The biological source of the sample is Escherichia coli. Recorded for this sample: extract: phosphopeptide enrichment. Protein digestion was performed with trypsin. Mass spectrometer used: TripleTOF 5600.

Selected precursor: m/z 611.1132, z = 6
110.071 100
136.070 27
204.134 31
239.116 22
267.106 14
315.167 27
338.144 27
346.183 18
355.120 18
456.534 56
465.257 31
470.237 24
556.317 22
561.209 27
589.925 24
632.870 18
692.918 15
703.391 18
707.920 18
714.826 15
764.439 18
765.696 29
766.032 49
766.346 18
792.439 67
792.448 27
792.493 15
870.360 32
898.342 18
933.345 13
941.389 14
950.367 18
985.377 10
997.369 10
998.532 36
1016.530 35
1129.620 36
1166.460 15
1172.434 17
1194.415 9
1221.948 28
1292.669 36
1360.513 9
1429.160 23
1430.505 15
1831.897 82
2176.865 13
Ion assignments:
- y(2), 204.134
- y(4), 470.237
- y(11)^3+, 456.534
- y(15)^2+, 870.360
- y(16)^2+, 950.367
- b(7), 792.448
- b(8)^2+, 465.257
- b(9), 1016.530
- b(10), 1129.620
- b(11), 1292.669
- b(12)^2+, 703.391
- b(20)^3+, 765.696
- y(3)-18, 315.167
- b(9)-18, 998.532
- b(10)-18^2+, 556.317
- internal-EHA, 338.144
- internal-GHC[Carbamidomethyl], 355.120
- internal-DC[Carbamidomethyl]RE, 561.209
- H immonium, 110.071
- b(20)^3+ M+1, 766.032
Proposed peptide: HGIRLTNHSLYLYGHC[Carbamidomethyl]AEGDC[Carbamidomethyl]REDEHAHEGK
Confidence in the match: very likely
Mods: carbamidomethylation on C16 and carbamidomethylation on C21
Molecular formula: C153H229N51O51S2
Theoretical neutral mass: 3660.6335 Da
Precursor mass error: +0.6 ppm
Share of listed intensity explained: 55%
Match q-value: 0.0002
From protein: Ferric uptake regulation protein (fur, P0A9B1)
Neutral mass: 3660.636 Da